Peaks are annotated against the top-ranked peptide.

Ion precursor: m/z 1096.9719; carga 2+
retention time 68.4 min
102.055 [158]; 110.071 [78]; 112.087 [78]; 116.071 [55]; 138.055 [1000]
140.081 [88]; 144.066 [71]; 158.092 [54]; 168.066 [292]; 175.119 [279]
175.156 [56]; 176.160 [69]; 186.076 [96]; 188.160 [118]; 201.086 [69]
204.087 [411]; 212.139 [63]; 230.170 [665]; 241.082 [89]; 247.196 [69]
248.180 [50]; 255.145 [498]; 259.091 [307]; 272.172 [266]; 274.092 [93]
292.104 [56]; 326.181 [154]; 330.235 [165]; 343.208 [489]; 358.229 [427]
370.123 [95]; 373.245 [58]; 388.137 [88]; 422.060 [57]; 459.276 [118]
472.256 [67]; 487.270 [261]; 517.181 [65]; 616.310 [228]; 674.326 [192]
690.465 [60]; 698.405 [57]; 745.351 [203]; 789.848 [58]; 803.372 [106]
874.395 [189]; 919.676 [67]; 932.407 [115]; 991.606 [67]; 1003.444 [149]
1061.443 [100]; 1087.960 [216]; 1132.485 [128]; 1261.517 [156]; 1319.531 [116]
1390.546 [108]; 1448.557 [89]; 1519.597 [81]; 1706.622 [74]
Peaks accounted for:
m/z 175.12: y1
m/z 272.17: y2
m/z 343.21: y3
m/z 472.26: y4
m/z 674.33: y6
m/z 803.37: y7
m/z 932.41: y8
m/z 1061.44: y9
m/z 1319.53: y11
m/z 1448.56: y12
m/z 358.23: b1
m/z 487.27: b2
m/z 616.31: b3
m/z 745.35: b4
m/z 874.40: b5
m/z 1003.44: b6
m/z 1132.49: b7
m/z 1261.52: b8
m/z 1390.55: b9
m/z 1519.60: b10
m/z 158.09: y1-NH3
m/z 255.15: y2-NH3
m/z 326.18: y3-NH3
m/z 330.24: a1
m/z 459.28: a2
m/z 1087.96: parent-H2O 2+
m/z 201.09: int AE
m/z 241.08: int EE-H2O
m/z 259.09: int EE
m/z 102.06: immonium E
m/z 112.09: immonium R-NH3
m/z 230.17: tag ion
Best match: [TMT6plex]-QEEEEEEEEEMAEAPR [0.99]
Modifications: a TMT 6/10/11-plex tag on the N-terminus | Formula: C85[13C]4H138N21[15N]O40S | Calculated mass: 2191.9266 Da | Precursor error: +1.2 ppm | Share of listed intensity explained: 65% | Cleavages seen: 14 of 15 | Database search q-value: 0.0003 | Measured neutral mass: 2191.929 Da

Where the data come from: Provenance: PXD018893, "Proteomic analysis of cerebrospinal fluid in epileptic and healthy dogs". Sample origin: Canis lupus familiaris. Conditions of this sample: material: cerebrospinal fluid. Digested with trypsin. MS/MS acquired on Q Exactive Plus.